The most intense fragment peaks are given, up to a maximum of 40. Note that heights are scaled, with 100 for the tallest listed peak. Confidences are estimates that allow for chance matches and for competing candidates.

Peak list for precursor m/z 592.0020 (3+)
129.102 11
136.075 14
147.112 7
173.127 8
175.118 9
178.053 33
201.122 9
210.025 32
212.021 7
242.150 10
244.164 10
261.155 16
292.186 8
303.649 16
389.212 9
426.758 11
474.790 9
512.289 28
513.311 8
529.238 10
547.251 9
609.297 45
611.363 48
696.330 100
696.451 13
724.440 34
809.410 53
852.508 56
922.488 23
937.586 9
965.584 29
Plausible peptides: {"VRQQVLQLLSGYQGGK": "99%"}
Theoretical neutral mass: 1772.9897 Da | Precursor error: -3.1 ppm | Bonds covered: 10 of 15 | From protein: ATP-dependent Clp protease ATP-binding subunit ClpC (RAM_44790, A0A9R0P745) | Position in protein: 113-128 | Observed mass: 1772.984 Da | Residues the ladder does not order: V1-Q4, G11-Y12
What each peak is:
129.102 11 y1-H2O
136.075 14 Y immonium
147.112 7 y1
173.127 8 int. LS-CO
175.118 9 ?
178.053 33 ?
201.122 9 int. LS
210.025 32 ?
212.021 7 ?
242.150 10 int. LQ
244.164 10 ?
261.155 16 y3
292.186 8 ?
303.649 16 ?
389.212 9 y4
426.758 11 b7++
474.790 9 b8-NH3++
512.289 28 b4
513.311 8 ?
529.238 10 ?
547.251 9 ?
609.297 45 y6
611.363 48 b5
696.330 100 y7
696.451 13 a6
724.440 34 b6
809.410 53 y8
852.508 56 b7
922.488 23 y9
937.586 9 a8
965.584 29 b8

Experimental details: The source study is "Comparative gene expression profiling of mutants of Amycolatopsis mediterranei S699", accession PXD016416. Organism: Amycolatopsis mediterranei S699. The digestion used trypsin. These spectra were measured on Q Exactive.